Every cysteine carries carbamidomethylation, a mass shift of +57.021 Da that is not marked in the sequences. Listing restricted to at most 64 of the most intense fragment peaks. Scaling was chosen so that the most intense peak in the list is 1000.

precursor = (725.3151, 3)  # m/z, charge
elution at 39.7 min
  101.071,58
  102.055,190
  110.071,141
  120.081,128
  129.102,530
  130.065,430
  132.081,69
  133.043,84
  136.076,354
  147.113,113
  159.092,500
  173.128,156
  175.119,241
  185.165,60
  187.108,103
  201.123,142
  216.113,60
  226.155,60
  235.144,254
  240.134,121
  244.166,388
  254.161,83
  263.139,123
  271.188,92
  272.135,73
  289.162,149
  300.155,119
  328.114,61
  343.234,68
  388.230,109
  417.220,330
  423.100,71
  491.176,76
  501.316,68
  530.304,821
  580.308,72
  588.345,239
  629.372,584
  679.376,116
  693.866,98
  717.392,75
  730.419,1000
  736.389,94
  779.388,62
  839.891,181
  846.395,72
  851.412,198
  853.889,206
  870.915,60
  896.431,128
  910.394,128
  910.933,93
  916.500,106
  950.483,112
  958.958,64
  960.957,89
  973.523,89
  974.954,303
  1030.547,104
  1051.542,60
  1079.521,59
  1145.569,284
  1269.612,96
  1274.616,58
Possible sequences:
1. VYCDM[Oxidation]NTEN[Deamidated]GGWTVIQNR | 0.99
PTMs: oxidation on M5 and deamidation on N9
Elemental formula: C90H136N26O33S2
Calculated monoisotopic mass: 2172.9205 Da
Precursor error: +1.4 ppm
Share of listed intensity explained: 51%
Bonds covered: 12 of 17
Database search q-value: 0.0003
Organism: Homo sapiens
Peaks accounted for:
m/z 730.419: y6
m/z 530.304: y4
m/z 629.372: y5
m/z 159.092: imm. W
m/z 136.076: imm. Y
m/z 417.220: y3
m/z 1145.569: y10
m/z 235.144: a2
m/z 175.119: y1
m/z 102.055: imm. E
m/z 173.128: internal-TV-CO
m/z 289.162: y2
m/z 201.123: internal-TV
m/z 263.139: b2
m/z 916.500: y7
m/z 1030.547: y9
m/z 973.523: y8
m/z 133.043: imm. C(cam)
m/z 272.135: y2-NH3
m/z 423.100: internal-CDM[Oxidation]
m/z 1274.616: y11
m/z 101.071: imm. Q

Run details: The sample was prepared from Homo sapiens. The proteins underwent trypsin digestion. Fragment spectra were generated by HCD and measured on Q Exactive.